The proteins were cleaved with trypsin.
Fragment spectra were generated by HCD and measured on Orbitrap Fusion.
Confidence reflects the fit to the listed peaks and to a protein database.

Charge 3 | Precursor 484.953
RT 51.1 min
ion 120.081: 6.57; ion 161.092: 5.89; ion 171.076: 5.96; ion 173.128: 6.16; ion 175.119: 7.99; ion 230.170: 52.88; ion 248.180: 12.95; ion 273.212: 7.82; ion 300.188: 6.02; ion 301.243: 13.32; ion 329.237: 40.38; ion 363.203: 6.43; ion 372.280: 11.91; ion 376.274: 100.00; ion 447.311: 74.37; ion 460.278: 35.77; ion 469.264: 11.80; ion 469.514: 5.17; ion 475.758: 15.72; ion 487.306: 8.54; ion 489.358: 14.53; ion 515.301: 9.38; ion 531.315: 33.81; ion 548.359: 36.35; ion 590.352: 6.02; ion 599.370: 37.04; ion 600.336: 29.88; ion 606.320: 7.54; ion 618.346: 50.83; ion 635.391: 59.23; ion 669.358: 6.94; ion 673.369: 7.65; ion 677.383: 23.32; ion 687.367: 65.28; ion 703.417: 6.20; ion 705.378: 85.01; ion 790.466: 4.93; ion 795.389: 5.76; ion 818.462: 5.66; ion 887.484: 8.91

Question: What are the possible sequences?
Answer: [TMT6plex]-VMASSISTAK[TMT6plex] (near certain)

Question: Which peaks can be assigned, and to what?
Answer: y1+ (376.274), b5+ (705.378), y2+ (447.311), b5-H2O+ (687.367), y4+ (635.391), tag ion (230.170), b4+ (618.346), b1+ (329.237), y3+ (548.359), b2+ (460.278), b3+ (531.315), b4-H2O+ (600.336), a5+ (677.383), a1+ (301.243), b7-H2O+ (887.484), a4+ (590.352), b6+ (818.462), a6+ (790.466)

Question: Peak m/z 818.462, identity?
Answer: The peak at m/z 818.462 is assigned to b6+, which represents the first 6 residues (VMASSI), charge 1+.

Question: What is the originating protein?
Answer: 3'(2'),5'-bisphosphate nucleotidase 1 (Dmel\CG7789, Q9VAG9), residues 11 to 20.

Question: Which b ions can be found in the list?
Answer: b1, b2, b3, b4, b5 and b6.